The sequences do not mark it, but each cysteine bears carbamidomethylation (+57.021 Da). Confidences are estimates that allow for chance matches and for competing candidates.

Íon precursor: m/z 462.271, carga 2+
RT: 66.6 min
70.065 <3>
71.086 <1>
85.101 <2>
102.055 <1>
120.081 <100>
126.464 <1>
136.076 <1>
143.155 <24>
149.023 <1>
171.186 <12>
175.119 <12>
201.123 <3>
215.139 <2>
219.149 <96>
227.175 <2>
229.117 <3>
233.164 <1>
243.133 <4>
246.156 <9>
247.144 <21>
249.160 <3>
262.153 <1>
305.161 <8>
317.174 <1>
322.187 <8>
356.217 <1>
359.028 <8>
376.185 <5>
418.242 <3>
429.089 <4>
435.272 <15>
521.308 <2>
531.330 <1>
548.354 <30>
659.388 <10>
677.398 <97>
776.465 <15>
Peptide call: FVELLFR (almost certain, 99%)
Modified residues: none
Theoretical neutral mass: 922.5276 Da
Source protein: EF-hand domain-containing protein (SMACR_04280, A0A8S9A3X5)
Protein positions: 257-263
Taxon: Sordaria macrospora
Order taken from the database: none
Identified fragments: {"y(1)+ +R": 175.119, "y(2)+ +F": 322.187, "y(3)+ +L": 435.272, "y(4)+ +L": 548.354, "y(5)+ +E": 677.398, "y(6)+ +V": 776.465, "b(2)+ +FV": 247.144, "b(3)+ +E": 376.185, "y(2)-NH3+": 305.161, "y(3)-NH3+": 418.242, "y(4)-NH3+": 531.330, "y(5)-H2O+": 659.388, "a(2)+": 219.149, "int(VE-CO)": 201.123, "int(EL-CO)": 215.139, "int(LL)": 227.175, "int(VE)": 229.117, "int(EL)": 243.133, "int(ELL)": 356.217, "imm E": 102.055, "imm F": 120.081}

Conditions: Sample origin: Sordaria macrospora. Conditions of this sample: strain: R19027 (wild type); genotype: wild type; genome: PRJNA391581; material: mycelium; time: 7 days; medium: BMM liquid medium; method: trypsin digestion, pH 8. The enzyme used for digestion was trypsin.